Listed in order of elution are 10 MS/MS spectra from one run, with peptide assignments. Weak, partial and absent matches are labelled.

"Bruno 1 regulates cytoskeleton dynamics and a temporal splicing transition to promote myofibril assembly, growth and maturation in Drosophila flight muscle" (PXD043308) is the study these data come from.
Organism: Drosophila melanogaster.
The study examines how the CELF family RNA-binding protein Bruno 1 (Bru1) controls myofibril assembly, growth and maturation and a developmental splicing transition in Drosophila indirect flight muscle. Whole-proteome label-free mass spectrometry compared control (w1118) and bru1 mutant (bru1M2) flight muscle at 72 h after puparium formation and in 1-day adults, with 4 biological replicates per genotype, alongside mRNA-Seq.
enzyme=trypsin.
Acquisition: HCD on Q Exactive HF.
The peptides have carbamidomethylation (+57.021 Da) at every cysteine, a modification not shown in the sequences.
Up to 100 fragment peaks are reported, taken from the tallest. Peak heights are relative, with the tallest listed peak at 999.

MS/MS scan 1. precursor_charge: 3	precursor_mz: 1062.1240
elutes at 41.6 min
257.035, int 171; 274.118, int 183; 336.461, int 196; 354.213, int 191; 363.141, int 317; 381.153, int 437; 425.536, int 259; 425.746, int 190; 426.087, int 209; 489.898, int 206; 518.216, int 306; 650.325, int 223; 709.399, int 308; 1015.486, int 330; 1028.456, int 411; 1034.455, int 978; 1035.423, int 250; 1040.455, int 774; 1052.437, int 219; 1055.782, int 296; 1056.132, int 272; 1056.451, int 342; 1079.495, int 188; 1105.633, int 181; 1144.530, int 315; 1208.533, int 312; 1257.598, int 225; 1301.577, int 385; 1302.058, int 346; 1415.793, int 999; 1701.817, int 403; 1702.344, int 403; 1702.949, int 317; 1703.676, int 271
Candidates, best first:
  ENHHSFYHEHNYEHIEHVEM(ox)YTQR as its M+2 isotope | 45%
  ENHHSFYHEHN(deam)YEHIEHVEM(ox)YTQR as its M+1 isotope | 10%
The extra dalton could be deamidation or an isotope peak.
Peak annotations (top candidate):
  363.141 b3-H2O
  381.153 b3
  518.216 b4
  650.325 y5-CH4SO
  1052.437 b8
  1055.782 parent-NH3^3
  1079.495 y8
  1208.533 y9

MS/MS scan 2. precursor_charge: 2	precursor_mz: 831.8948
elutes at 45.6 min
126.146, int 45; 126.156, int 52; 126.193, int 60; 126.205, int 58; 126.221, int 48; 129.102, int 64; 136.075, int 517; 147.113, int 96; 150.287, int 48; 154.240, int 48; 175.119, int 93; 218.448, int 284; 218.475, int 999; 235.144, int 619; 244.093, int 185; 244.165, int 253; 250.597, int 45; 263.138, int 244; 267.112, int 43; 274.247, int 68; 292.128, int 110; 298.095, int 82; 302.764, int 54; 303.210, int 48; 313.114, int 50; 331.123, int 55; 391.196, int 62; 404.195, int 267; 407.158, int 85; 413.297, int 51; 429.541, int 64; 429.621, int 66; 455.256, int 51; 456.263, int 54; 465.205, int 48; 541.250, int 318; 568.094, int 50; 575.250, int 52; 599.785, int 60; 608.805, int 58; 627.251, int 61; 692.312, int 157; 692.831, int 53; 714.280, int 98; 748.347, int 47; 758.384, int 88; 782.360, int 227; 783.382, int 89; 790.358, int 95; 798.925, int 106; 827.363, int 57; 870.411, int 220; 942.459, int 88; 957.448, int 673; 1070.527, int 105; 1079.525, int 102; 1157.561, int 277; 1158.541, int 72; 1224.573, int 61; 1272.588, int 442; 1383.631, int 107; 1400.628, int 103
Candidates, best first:
  VYQDSISSLEHCPK | 99%
Peak annotations:
  129.102 y1-H2O
  136.075 Y immonium
  147.113 y1
  235.144 a2
  244.093 int QD
  244.165 y2
  263.138 b2
  292.128 int YQ
  298.095 int HC
  313.114 int QDS-H2O
  331.123 int QDS
  391.196 b3
  404.195 y3
  407.158 int YQD
  541.250 y4
  575.250 b5-H2O
  692.312 y12-NH3^2
  782.360 y13^2
  783.382 y6
  870.411 y7
  957.448 y8
  1070.527 y9
  1157.561 y10
  1272.588 y11
  1383.631 y12-NH3

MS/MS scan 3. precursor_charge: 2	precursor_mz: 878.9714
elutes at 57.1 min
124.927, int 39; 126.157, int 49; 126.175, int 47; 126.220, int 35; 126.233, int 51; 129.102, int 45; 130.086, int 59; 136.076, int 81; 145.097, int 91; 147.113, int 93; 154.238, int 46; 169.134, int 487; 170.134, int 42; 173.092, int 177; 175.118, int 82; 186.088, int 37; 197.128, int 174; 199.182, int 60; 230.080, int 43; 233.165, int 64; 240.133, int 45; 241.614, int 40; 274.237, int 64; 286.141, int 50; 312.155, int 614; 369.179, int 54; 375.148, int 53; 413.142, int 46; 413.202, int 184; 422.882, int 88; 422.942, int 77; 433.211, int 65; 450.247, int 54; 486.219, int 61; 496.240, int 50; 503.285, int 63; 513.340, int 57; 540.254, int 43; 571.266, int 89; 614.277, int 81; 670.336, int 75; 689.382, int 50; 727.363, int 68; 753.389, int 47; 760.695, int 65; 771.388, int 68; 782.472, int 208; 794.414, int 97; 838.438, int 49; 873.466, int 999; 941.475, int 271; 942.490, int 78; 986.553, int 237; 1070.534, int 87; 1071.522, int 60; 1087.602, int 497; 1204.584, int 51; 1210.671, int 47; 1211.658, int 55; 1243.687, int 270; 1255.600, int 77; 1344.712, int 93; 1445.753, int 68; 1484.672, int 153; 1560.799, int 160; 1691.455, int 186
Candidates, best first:
  PVDTTGVTLPSSVDQIK | 99%
Peak annotations:
  129.102 y1-H2O
  130.086 y1-NH3
  147.113 y1
  169.134 a2
  197.128 b2
  312.155 b3
  375.148 int DTTG
  413.202 b4
  486.219 int PSSVD
  496.240 b5-H2O
  503.285 y4
  571.266 b6
  614.277 int PSSVDQ
  670.336 b7
  689.382 y6
  771.388 b8
  873.466 y8
  986.553 y9
  1087.602 y10
  1243.687 y12
  1560.799 y15

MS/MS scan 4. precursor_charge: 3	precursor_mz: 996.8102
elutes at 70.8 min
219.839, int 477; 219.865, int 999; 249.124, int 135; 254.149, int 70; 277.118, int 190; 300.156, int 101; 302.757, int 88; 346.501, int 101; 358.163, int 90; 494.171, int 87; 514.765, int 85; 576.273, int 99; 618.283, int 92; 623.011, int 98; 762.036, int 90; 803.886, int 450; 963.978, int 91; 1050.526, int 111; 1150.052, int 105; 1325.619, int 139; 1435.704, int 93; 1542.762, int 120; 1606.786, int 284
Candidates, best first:
  FELDALGYETIEPIGGSHSNITSM(ox)FSR as its M+1 isotope | 60%
Peak annotations:
  249.124 a2
  277.118 b2
  358.163 int ELD
  576.273 b5
  1150.052 y21^2
  1606.786 y15

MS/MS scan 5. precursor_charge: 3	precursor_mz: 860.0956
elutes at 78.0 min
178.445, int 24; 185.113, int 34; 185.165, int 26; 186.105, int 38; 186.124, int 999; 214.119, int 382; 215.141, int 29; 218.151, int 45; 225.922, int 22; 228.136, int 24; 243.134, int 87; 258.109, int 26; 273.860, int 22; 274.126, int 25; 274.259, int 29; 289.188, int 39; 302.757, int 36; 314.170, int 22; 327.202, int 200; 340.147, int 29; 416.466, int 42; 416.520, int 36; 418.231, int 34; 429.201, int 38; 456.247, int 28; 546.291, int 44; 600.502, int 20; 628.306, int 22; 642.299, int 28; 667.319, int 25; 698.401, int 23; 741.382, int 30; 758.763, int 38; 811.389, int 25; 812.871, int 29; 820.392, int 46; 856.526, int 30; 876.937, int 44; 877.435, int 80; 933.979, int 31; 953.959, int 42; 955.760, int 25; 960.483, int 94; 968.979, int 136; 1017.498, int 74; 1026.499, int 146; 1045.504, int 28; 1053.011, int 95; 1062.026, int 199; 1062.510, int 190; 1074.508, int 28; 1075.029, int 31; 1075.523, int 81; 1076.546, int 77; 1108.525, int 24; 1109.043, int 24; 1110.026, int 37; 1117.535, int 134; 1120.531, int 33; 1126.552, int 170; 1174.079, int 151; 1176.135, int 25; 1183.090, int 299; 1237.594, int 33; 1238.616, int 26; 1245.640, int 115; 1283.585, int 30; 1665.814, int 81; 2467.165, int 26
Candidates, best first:
  NVLEADALLGAIDGISQSQVQEAAK + a calcium ion in place of two protons (+37.947 Da) (site open) | 90%
Peak annotations:
  186.124 a2
  214.119 b2
  215.141 int LE-CO
  218.151 y2
  228.136 int QV
  243.134 int LE
  258.109 int QE
  289.188 y3
  314.170 int LEA
  327.202 b3
  418.231 y4
  429.201 int LEAD
  456.247 b4
  546.291 y5
  642.299 b6
  811.389 y16-H2O^2
  820.392 y16^2
  876.937 y17^2
  877.435 y17^2 iso1
  960.483 y19-NH3^2
  968.979 y19^2
  1017.498 y20-H2O^2
  1026.499 y20^2
  1053.011 y21-H2O^2
  1062.026 y21^2
  1075.523 y10
  1117.535 y22-H2O^2
  1126.552 y22^2
  1174.079 y23-H2O^2
  1183.090 y23^2
  1245.640 y12

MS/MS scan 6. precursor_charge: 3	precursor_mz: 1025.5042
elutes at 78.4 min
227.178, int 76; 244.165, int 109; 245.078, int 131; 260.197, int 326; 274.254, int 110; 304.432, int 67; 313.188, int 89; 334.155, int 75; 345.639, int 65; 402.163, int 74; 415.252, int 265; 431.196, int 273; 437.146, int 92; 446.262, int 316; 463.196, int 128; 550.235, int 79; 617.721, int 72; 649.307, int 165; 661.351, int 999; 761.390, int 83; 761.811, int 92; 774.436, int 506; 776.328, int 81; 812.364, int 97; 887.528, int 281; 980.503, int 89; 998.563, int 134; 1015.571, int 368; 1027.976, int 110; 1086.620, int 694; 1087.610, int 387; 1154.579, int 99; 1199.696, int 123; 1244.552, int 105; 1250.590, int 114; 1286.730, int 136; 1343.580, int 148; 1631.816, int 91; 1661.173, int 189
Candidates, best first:
  FAPSM(ox)VYTEDSVVDETSLAQLISQGELK as its M+1 isotope | 90%
Peak annotations:
  227.178 int LI
  245.078 int ED
  260.197 y2
  313.188 int LAQ
  402.163 int SQGE
  431.196 int PSM(ox)V
  446.262 y4
  550.235 b5
  649.307 b6
  661.351 y6
  774.436 y7
  812.364 b7
  887.528 y8
  998.563 y9-NH3
  1015.571 y9
  1086.620 y10
  1199.696 y11
  1286.730 y12
  1343.580 b12

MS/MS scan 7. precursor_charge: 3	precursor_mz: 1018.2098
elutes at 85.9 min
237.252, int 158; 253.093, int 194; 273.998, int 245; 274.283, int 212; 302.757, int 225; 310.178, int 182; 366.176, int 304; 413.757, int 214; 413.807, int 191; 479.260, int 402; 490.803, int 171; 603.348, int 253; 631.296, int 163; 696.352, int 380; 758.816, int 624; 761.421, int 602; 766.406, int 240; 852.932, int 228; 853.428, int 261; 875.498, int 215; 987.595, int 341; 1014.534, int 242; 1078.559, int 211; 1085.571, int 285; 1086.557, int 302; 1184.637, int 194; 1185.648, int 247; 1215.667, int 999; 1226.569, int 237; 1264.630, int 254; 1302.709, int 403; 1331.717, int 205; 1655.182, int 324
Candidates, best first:
  IHSGAVMPATLWGLSDLSPMILGTLQNTK as its M+1 isotope | 90%
Peak annotations:
  603.348 y5
  696.352 b7
  761.421 y7
  987.595 y9
  1078.559 b11
  1085.571 y20-H2O^2
  1215.667 y11
  1264.630 b12
  1302.709 y12

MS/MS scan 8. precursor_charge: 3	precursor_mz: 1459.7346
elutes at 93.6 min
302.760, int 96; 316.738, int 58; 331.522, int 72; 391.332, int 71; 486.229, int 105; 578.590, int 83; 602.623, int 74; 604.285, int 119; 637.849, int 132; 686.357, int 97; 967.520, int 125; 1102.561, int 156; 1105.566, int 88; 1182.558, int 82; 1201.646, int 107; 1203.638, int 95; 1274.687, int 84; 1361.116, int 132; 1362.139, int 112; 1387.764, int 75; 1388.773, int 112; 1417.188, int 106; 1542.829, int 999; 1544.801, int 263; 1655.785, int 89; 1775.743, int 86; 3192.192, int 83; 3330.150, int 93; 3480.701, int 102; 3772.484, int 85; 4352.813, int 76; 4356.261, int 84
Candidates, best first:
  VRDDSLPLAHVAIAVEGCGWTDQDNIPLMVANTLVGAWDR as its M+2 isotope | 90%
Peak annotations:
  486.229 b4
  604.285 y5
  637.849 b12^2
  686.357 b6
  967.520 b9
  1102.561 y10
  1201.646 y11
  1203.638 b11
  1274.687 b12
  1387.764 b13
  1388.773 b13 iso1
  1417.188 b26^2
  1542.829 y14

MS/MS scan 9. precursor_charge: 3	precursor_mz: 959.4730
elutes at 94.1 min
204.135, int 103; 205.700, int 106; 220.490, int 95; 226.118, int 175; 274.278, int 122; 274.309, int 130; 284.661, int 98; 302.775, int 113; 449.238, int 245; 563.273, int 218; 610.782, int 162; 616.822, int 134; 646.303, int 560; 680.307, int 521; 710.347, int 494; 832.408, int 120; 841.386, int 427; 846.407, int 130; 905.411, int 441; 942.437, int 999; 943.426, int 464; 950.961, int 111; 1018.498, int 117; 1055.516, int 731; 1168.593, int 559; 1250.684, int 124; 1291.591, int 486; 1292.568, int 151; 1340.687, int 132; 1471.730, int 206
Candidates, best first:
  VHEQDAPQISDAIMTALLTMFNSSAGK as its M+1 isotope | 99%
Peak annotations:
  204.135 y2
  226.118 int PQ
  449.238 y5
  563.273 y6
  610.782 b11^2
  646.303 b12^2
  680.307 b6
  710.347 y7
  841.386 y8
  905.411 b8
  942.437 y9
  1018.498 b9
  1055.516 y10
  1168.593 y11
  1291.591 b12
  1340.687 y13
  1471.730 y14

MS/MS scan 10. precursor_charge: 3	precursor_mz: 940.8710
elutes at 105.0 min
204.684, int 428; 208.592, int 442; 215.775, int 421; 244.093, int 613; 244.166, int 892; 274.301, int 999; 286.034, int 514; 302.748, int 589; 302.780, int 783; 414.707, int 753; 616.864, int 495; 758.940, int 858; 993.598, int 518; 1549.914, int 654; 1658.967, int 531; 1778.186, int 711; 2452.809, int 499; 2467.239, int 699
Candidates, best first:
  ENVLGQASVMLKPLIDIALEISQLPK as its M+1 isotope | 30%
Peak annotations:
  244.093 b2
  244.166 y2
  1549.914 y14